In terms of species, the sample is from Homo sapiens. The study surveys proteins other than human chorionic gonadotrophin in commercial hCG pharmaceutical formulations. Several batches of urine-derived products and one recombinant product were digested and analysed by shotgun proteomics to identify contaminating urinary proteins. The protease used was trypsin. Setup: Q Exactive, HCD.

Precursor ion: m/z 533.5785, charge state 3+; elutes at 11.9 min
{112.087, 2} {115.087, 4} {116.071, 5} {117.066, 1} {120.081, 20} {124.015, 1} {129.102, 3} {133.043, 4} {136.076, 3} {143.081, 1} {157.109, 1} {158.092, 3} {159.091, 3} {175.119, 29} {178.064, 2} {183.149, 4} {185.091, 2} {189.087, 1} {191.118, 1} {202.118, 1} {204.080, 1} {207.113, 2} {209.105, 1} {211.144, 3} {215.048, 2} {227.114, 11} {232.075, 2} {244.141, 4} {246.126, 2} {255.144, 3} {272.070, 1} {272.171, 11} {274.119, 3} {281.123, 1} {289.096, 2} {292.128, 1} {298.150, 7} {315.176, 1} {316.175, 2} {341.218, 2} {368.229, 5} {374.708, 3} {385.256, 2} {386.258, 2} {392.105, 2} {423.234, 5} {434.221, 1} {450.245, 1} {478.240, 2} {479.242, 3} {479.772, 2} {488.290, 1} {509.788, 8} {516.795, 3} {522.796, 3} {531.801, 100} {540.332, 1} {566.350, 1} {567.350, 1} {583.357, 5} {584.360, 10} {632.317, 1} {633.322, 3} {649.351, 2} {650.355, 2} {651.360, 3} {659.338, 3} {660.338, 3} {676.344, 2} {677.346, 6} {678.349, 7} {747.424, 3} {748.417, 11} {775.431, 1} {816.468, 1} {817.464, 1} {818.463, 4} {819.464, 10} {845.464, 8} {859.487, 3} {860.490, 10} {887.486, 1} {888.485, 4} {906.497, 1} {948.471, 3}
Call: SFAC(+57.02)QC(+57.02)PPGYQKR
Estimated probability: 50%
Also possible: -
Precursor neutral mass: 1597.714 Da
Identified fragments:
- imm. R-NH3, 112.09
- imm. F, 120.08
- imm. C(cam), 133.04
- imm. Y, 136.08
- y1-H2O, 157.11
- y1-NH3, 158.09
- y1, 175.12
- a2, 207.11
- y6(2+), 374.71
- y7(2+), 423.23
- y5, 651.36
- y6, 748.42
- y7, 845.46